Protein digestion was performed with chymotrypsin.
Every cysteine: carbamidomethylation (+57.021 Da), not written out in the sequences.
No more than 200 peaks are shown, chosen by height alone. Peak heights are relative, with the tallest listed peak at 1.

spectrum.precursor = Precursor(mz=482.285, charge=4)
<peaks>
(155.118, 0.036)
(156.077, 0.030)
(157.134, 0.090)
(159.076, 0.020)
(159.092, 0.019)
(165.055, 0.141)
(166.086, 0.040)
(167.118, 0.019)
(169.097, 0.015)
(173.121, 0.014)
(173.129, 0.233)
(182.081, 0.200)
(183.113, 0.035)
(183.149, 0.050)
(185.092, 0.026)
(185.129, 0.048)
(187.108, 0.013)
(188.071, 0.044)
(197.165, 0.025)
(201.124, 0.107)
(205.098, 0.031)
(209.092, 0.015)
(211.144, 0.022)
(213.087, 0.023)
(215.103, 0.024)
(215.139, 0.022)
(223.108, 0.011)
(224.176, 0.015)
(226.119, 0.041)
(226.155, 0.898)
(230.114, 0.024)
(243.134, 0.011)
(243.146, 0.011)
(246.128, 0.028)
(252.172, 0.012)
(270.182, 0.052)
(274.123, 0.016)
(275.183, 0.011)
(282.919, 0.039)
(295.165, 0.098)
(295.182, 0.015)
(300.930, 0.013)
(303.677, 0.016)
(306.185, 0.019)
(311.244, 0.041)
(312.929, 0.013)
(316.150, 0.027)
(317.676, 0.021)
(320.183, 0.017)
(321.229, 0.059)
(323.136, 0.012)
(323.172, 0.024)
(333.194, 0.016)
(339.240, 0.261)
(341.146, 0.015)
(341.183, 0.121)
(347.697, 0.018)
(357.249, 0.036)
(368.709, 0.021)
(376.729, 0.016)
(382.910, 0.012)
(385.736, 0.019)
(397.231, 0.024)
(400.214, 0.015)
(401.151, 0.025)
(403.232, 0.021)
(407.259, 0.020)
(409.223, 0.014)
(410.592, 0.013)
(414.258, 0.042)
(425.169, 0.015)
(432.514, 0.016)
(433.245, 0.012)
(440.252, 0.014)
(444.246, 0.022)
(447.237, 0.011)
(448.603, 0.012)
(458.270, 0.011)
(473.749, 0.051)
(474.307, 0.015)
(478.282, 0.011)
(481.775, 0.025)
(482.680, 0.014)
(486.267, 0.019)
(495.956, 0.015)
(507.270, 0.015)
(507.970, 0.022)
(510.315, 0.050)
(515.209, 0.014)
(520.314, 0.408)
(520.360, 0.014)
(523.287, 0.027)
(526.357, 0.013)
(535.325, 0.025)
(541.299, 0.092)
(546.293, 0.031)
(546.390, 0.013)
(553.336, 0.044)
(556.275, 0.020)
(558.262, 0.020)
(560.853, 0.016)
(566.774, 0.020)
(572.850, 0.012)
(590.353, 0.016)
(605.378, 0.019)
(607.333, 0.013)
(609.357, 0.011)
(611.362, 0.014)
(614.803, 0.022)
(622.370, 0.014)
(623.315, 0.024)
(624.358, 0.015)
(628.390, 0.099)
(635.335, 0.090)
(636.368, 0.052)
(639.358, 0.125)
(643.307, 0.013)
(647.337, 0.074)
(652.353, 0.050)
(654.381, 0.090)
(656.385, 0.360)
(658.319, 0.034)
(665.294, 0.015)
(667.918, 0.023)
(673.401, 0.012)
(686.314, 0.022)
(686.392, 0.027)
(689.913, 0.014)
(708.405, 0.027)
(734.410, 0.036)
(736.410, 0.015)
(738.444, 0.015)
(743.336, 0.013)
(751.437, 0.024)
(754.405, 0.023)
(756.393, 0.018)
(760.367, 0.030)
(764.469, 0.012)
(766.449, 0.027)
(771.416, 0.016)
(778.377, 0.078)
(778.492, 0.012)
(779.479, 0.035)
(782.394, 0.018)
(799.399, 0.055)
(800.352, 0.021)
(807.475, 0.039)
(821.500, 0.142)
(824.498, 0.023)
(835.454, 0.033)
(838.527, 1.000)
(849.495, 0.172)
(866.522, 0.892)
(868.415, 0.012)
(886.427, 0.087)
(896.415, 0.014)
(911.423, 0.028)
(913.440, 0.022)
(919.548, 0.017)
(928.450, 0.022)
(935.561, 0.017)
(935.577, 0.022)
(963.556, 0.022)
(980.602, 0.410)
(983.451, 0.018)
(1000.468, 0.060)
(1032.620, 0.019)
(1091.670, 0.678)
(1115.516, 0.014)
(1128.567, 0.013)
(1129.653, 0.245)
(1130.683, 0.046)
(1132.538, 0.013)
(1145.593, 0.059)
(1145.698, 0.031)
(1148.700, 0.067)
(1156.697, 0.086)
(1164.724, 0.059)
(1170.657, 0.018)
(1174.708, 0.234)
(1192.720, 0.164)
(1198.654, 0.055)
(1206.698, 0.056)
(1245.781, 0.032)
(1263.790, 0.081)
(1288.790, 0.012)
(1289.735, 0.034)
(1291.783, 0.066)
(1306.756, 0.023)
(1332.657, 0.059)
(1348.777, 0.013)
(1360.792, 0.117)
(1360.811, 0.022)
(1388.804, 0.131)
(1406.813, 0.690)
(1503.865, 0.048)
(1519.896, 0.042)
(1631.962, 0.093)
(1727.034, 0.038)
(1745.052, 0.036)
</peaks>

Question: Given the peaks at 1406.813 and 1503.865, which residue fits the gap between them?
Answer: The residue matching the gap of 97.052 is proline (P), residue mass 97.053.

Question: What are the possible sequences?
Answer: {"RTRIEPIPKTVDPKLY": "99%"}

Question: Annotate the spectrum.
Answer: a7 = 838.527, internal PK = 226.155, b7 = 866.522, b12 = 1406.813, b9 = 1091.670, y4 = 520.314, b5 = 656.385, internal IPK = 339.240, b10-18 = 1174.708, internal TV-28 = 173.129, y1 = 182.081, b7-17 = 849.495, b10 = 1192.720, b12-18 = 1388.804, b5-17 = 639.358, internal DPK = 341.183, internal TV = 201.124, a5 = 628.390, y2 = 295.165, b14 = 1631.962, internal PKTVD = 541.299, y5 = 635.335, a11 = 1263.790, b11 = 1291.783, a10 = 1164.724, internal PI-28 = 183.149, b4-17 = 510.315, b13 = 1503.865, b3 = 414.258, b14-18(2+) = 807.475, b15-18 = 1727.034, b15 = 1745.052, y6 = 734.410, internal TV-18 = 183.113, y7 = 835.454, internal TVD = 316.150, internal DP-28 = 185.092, internal VD = 215.103, b3-17 = 397.231, internal DP = 213.087, internal KTVD = 444.246, internal PI = 211.144, internal IE-28 = 215.139, b6-17(2+) = 368.709, b5-17(2+) = 320.183, b6-17 = 736.410, internal VDPK = 440.252, y7-18(2+) = 409.223, internal VD-28 = 187.108, internal IE = 243.134

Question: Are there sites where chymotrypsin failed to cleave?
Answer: Count: 1. Location: after L15.

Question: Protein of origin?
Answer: ATP-dependent RNA helicase cgh-1 (cgh-1, Q95YF3), residues 400 to 415.

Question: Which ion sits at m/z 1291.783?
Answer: The peak at m/z 1291.783 is the ion b11, which here means the first 11 residues (RTRIEPIPKTV), charge 1+.